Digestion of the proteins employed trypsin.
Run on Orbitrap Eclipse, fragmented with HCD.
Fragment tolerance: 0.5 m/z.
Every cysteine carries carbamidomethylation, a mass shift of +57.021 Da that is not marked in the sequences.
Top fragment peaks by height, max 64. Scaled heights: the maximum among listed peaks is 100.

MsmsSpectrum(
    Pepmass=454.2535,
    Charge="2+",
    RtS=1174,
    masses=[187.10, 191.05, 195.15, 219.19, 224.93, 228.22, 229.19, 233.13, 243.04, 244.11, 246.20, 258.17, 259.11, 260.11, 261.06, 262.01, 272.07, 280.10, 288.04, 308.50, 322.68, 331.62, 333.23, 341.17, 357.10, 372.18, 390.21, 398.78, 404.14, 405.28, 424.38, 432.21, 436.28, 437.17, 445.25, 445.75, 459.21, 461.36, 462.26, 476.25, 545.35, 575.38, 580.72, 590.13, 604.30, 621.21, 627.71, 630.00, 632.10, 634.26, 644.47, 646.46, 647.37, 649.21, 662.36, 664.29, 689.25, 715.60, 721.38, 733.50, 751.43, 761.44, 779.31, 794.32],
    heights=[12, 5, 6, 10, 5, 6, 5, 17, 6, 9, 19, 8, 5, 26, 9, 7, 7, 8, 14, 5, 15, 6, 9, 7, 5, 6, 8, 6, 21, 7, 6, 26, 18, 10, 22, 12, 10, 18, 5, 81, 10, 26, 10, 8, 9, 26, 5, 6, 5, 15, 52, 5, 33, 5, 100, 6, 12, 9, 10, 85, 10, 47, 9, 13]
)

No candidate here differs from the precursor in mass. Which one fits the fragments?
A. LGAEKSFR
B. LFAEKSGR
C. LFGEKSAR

Candidate C. b and y ions matched to peaks: 4 for A, 5 for B and 12 for C.

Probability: 0.95
Explained peaks:
* 246.20 = y2
* 333.23 = y3
* 461.36 = y4
* 647.37 = y6
* 794.32 = y7
* 575.38 = b5
* 662.36 = b6
* 733.50 = b7
* 228.22 = y2-H2O
* 644.47 = b6-H2O
* 233.13 = a2
* 445.25 = precursor-H2O^2
* 462.26 = y4 isotope